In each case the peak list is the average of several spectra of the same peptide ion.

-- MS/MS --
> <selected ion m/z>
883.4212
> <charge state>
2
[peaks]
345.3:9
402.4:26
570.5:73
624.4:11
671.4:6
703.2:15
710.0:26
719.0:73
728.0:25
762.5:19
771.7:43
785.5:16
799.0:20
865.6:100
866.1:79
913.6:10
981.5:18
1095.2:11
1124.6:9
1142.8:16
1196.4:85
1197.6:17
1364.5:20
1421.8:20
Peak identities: 1196.4 = b11; 570.5 = y6; 719.0 = y14-H2O²⁺; 771.7 = y15²⁺; 402.4 = y4; 728.0 = y14²⁺; 1364.5 = b13; 1421.8 = b14; 762.5 = y15-H2O²⁺; 981.5 = b9; 1197.6 = b11 13C; 1142.8 = y11; 785.5 = y8; 624.4 = b6; 913.6 = y9; 345.3 = y3; 1124.6 = y11-H2O; 671.4 = y7
Proposed peptide: E(pyro)LSPNTDNQNTPAGPTK (confident, 99%)
Modifications: cyclisation to pyroglutamate on E1
Species: Schizosaccharomyces pombe

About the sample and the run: Sample species: Schizosaccharomyces pombe. These are CID spectra. Expect fragment mass errors of up to 0.5 m/z.